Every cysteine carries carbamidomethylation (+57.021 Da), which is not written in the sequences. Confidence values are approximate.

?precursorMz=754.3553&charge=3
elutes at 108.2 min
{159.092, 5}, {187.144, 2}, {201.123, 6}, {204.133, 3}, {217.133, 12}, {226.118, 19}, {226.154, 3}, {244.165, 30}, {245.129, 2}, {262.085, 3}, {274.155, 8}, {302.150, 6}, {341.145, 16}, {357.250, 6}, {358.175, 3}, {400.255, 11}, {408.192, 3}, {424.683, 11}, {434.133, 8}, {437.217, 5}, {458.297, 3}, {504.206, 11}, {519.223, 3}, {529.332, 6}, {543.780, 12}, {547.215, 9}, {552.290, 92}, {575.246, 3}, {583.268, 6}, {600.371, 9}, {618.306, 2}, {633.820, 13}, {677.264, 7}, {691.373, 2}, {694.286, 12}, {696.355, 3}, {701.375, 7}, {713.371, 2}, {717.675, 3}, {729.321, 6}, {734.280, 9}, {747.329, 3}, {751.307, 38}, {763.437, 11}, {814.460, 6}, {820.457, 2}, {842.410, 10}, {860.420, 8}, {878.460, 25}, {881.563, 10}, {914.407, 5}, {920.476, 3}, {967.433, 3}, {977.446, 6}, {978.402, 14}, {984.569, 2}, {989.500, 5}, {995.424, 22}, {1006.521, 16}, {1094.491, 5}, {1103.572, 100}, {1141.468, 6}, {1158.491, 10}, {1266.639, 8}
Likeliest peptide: NM[+15.9949]GDLFGPFYPQDYAATLPK (prob. 99%)
Modified residues: oxidation on M2; Chemical formula: C105H149N23O31S; Error: -3.1 ppm; Protein: Transcription factor 20 (TCF20, Q9UGU0); Measured neutral mass: 2260.044 Da
Fragment matches: {"internal-PF-CO": 217.133, "internal-PQ": 226.118, "y2-H2O": 226.154, "y2": 244.165, "internal-PF": 245.129, "b2": 262.085, "internal-FGP": 302.150, "internal-PQD": 341.145, "y3": 357.250, "internal-PFY": 408.192, "b4": 434.133, "y4": 458.297, "internal-YPQD": 504.206, "a5": 519.223, "y5": 529.332, "y10-NH3++": 543.780, "b5": 547.215, "y10++": 552.290, "internal-PQDYA": 575.246, "y6": 600.371, "y11++": 633.820, "b6-NH3": 677.264, "b6": 694.286, "b7-NH3": 734.280, "b7": 751.307, "y7": 763.437, "y8": 878.460, "a9": 967.433, "b9-NH3": 978.402, "y9-NH3": 989.500, "b9": 995.424, "y9": 1006.521, "b10-CH4SO": 1094.491, "y10": 1103.572, "b10-NH3": 1141.468, "b10": 1158.491, "y11": 1266.639}

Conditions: Source organism: Homo sapiens. Experimental condition: strain: U2OS; treatment: hydroxyurea; time: 2 h; extract: His10-SUMO-2 conjugate purification (denaturing). Enzyme used for proteolysis: trypsin. Tandem mass spectra were obtained by HCD.